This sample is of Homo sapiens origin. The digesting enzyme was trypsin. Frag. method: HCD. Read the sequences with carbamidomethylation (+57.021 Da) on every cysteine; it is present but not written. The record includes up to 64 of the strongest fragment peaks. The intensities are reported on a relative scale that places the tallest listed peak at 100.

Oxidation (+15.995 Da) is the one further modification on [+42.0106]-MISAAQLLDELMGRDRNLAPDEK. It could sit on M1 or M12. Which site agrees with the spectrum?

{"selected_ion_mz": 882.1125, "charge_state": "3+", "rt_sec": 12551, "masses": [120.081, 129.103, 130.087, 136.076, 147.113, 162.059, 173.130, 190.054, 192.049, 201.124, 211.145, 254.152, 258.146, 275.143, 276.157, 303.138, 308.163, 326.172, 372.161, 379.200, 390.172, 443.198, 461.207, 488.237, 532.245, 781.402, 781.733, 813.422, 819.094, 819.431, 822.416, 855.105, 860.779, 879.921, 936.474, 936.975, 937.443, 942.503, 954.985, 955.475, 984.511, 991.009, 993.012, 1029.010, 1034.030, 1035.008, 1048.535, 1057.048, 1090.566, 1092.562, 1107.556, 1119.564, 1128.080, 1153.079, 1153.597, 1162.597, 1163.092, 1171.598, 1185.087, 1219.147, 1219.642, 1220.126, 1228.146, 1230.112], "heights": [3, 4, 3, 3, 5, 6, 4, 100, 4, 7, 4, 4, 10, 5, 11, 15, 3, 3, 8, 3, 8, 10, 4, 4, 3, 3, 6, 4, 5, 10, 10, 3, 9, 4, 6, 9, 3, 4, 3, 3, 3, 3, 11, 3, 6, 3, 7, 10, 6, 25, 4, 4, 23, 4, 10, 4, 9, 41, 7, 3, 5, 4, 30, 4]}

The modification sits at M1, so the peptide is [+42.0106]-M[+15.9949]ISAAQLLDELMGRDRNLAPDEK. Ion evidence (b1+ at 190.054, y21++ at 1171.598 and y22++ at 1228.146) fits M1, not M12.

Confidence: high
Identified fragments: y1-H2O+ (129.10), y1-NH3+ (130.09), y1+ (147.11), a1+ (162.06), int(IS-CO) (173.13), b1+ (190.05), int(IS) (201.12), y2-H2O+ (258.15), a2+ (275.14), y2+ (276.16), b2+ (303.14), b3-CH4SO+ (326.17), b3-H2O+ (372.16), b3+ (390.17), b4-H2O+ (443.20), b4+ (461.21), y4+ (488.24), b5+ (532.25), y21+++ (781.40), y21+++ isotope (781.73), y22+++ (819.09), y22+++ isotope (819.43), y14++ (822.42), p-CH4SO+++ (860.78), y15++ (879.92), y16++ (936.47), y16++ isotope (936.98), y8+ (942.50), y17++ (993.01), b18-NH3++ (1035.01), y18-NH3++ (1048.54), y18++ (1057.05), y19++ (1092.56), y20-NH3++ (1119.56), y20++ (1128.08), y21-H2O++ (1162.60), y21-NH3++ (1163.09), y21++ (1171.60), b21++ (1185.09), y22++ (1228.15)